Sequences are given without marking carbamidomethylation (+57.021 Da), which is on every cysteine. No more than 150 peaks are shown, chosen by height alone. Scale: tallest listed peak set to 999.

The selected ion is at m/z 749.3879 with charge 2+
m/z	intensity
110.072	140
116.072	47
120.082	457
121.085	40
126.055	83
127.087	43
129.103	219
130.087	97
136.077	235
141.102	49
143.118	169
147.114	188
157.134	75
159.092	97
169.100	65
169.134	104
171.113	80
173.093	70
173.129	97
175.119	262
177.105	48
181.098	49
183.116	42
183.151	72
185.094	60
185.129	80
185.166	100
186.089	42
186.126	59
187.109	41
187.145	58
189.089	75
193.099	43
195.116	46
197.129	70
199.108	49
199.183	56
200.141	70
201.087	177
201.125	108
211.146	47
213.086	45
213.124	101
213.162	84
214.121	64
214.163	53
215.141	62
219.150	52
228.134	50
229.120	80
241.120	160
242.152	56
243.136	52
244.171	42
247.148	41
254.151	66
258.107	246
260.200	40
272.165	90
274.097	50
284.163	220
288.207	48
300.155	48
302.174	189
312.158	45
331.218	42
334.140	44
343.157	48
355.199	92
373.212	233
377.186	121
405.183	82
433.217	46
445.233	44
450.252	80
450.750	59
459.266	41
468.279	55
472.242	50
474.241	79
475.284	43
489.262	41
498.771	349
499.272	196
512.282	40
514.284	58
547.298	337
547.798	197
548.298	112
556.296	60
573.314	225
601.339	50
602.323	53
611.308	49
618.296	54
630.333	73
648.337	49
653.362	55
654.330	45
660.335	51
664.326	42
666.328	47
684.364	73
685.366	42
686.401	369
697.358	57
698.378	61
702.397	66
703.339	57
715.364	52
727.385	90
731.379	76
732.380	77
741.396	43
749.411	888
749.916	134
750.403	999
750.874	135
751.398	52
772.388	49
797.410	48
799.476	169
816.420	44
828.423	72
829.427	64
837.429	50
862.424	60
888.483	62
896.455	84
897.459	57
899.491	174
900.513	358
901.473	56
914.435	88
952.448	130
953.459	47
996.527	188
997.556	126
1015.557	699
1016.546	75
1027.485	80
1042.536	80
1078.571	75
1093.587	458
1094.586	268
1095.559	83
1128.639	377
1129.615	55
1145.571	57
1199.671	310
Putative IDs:
  AEGFPPPAIEWQR | high
Calculated mass: 1496.7412 Da
Mass error: +13.4 ppm
Bonds covered: 9 of 12
From protein: Papilin (PAPLN, O95428)
Residues: 1067-1079
Protein's organism: Homo sapiens
Neutral mass: 1496.761 Da
Stretches of unproven order: A1-E2, P7-A8, W11-Q12
Ions assigned: 175.119: y1 | 489.262: y3 | 618.296: y4 | 731.379: y5 | 899.491: y7 | 996.527: y8 | 498.771: y8²⁺ | 1093.587: y9 | 547.298: y9²⁺ | 201.087: b2 | 258.107: b3 | 405.183: b4 | 173.093: a2 | 377.186: a4 | 334.140: int(EGF) | 120.082: imm F | 159.092: imm W | 121.085: imm F M+1 | 499.272: y8²⁺ M+1 | 547.798: y9²⁺ M+1 | 548.298: y9²⁺ M+2 | 1094.586: y9 M+1

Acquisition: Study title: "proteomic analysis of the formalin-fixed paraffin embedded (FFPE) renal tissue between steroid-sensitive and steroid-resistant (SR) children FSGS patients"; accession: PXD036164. Sample from Homo sapiens. Sample details: material: kidney biopsy, formalin-fixed paraffin-embedded; clinical group: focal segmental glomerulosclerosis (children). Proteolytic enzyme: trypsin. Mass spectrometer Q Exactive HF, fragmentation HCD.